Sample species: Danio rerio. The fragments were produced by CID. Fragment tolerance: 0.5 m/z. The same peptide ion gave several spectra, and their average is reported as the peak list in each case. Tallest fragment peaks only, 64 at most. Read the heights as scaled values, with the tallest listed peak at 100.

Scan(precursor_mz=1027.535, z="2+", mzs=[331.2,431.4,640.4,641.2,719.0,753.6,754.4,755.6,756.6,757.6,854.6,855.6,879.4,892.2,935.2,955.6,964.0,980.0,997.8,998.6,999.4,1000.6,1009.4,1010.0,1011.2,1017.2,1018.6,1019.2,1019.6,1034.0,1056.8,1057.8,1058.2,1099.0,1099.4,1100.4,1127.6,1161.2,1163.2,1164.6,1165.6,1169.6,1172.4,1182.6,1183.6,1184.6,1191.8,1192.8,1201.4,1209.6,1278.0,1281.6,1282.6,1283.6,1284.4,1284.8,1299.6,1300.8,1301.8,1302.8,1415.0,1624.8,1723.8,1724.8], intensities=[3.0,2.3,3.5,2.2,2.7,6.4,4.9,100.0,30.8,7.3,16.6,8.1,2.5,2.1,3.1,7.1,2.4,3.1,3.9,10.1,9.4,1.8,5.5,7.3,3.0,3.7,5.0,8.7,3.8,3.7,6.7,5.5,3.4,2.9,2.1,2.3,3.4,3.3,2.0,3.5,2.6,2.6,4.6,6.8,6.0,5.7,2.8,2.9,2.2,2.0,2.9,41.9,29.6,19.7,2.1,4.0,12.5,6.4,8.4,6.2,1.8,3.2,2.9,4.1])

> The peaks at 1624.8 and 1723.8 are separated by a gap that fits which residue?
Gap 99.0: valine (V), residue mass 99.1.

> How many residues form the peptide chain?
Residues: 19.

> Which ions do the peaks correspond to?
| m/z | ion |
|---|---|
| 331.2 | y(3)+ |
| 640.4 | b(6)+ |
| 753.6 | b(7)+ |
| 755.6 | y(7)+ |
| 756.6 | y(7)+ M+1 |
| 854.6 | y(8)+ |
| 855.6 | y(8)+ M+1 |
| 955.6 | y(9)+ |
| 998.6 | b(9)+ |
| 1018.6 | precursor-H2O++ |
| 1056.8 | y(10)+ |
| 1057.8 | y(10)+ M+1 |
| 1099.4 | b(10)+ |
| 1182.6 | b(11)-H2O+ |
| 1281.6 | b(12)-H2O+ |
| 1282.6 | b(12)-H2O+ M+1 |
| 1299.6 | b(12)+ |
| 1301.8 | y(12)+ |
| 1302.8 | y(12)+ M+1 |
| 1415.0 | y(13)+ |
| 1624.8 | b(15)+ |
| 1723.8 | b(16)+ |

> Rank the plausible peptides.
Q[-17.0265]WGADVINMTTVPEVVLAK [very high]

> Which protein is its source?
S-methyl-5'-thioadenosine phosphorylase (mtap, Q7ZV22), residues 185 to 203.

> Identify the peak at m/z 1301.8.
It is y(12)+ at m/z 1301.8: the last 12 residues (NMTTVPEVVLAK), charge 1+.

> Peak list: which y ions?
y3, y7, y8, y9, y10, y12 and y13.